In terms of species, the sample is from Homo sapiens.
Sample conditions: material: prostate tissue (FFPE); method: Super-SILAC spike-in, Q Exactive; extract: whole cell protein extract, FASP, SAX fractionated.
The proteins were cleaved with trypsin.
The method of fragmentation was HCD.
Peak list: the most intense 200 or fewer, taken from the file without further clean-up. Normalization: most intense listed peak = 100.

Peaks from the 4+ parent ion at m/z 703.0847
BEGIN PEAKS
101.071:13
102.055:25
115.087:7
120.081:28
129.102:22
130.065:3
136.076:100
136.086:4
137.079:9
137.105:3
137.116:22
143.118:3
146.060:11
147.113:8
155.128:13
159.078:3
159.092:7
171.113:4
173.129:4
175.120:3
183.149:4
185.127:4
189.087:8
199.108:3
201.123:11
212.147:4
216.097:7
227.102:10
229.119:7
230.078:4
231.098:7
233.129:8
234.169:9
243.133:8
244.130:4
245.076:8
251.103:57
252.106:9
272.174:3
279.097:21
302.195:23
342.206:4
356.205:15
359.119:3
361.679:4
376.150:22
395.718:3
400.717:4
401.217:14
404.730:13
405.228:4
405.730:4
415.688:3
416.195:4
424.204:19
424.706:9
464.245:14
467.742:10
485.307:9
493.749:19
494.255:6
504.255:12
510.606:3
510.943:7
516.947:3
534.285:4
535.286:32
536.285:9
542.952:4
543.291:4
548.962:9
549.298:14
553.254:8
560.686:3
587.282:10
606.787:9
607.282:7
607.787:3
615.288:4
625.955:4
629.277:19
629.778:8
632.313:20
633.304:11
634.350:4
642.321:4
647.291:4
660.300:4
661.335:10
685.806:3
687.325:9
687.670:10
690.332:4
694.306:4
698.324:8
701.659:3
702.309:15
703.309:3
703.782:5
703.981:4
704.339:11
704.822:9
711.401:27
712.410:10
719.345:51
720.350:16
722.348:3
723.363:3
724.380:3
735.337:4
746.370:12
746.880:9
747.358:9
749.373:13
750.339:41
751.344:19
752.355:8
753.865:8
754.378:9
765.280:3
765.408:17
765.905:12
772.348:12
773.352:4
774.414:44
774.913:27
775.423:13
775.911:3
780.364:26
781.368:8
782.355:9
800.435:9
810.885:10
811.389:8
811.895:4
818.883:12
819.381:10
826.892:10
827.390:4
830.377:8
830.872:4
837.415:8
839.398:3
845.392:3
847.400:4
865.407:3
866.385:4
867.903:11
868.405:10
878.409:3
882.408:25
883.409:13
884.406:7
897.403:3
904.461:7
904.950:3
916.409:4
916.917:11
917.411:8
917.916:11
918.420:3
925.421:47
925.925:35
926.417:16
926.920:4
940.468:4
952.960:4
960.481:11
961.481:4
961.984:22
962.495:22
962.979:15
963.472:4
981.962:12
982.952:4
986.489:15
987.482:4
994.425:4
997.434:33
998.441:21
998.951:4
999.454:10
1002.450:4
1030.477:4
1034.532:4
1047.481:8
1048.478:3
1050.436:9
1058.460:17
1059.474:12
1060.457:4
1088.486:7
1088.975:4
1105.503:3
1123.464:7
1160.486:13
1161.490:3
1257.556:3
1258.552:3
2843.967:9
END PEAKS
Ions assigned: 101.071 imm. Q, 102.055 imm. E, 136.076 imm. Y, 137.079 imm. Y M+1, 175.120 y1, 359.119 N[Deamidated]NE internal, 376.150 DYP internal, 415.688 b8-17^2, 424.204 b8^2, 424.706 b8^2 M+1, 464.245 y4, 535.286 y5, 536.285 y5 M+1, 587.282 b6, 632.313 y11^2, 634.350 y6, 687.325 y18^3, 722.348 a7, 746.370 y13^2, 749.373 y7, 750.339 b7, 751.344 b7 M+1, 810.885 y14^2, 811.389 y14^2 M+1, 811.895 y14^2 M+2, 830.377 b8-17, 845.392 b23^3, 847.400 b8, 867.903 y15^2, 868.405 y15^2 M+1, 878.409 y8, 916.409 y16-18^2, 916.917 y16-17^2, 917.411 y16-17^2 M+1, 917.916 y16-17^2 M+2, 918.420 y16-17^2 M+3, 925.421 y16^2, 925.925 y16^2 M+1, 960.481 b9, 961.481 b9 M+1, 981.962 y17^2, 1030.477 y18^2, 1058.460 b10-17, 1088.486 b19^2
Assignment: KTGQGDYPLN[Deamidated]NELDKEQEDVASTTR
Probability: 0.85
Other candidates: KTGQGDYPLNN[Deamidated]ELDKEQEDVASTTR 0.10
The peaks do not settle the modification site.
Formula: C116H185N33O48
Calculated monoisotopic mass: 2808.3050 Da
Mass error: +1.7 ppm
Backbone bonds with an ion: 15 of 24
Protein match: E3 UFM1-protein ligase 1 (UFL1, O94874)
Measured neutral mass: 2808.310 Da
Order taken from the database: K1-D6, L13-D14, K15-Q17, S22-T23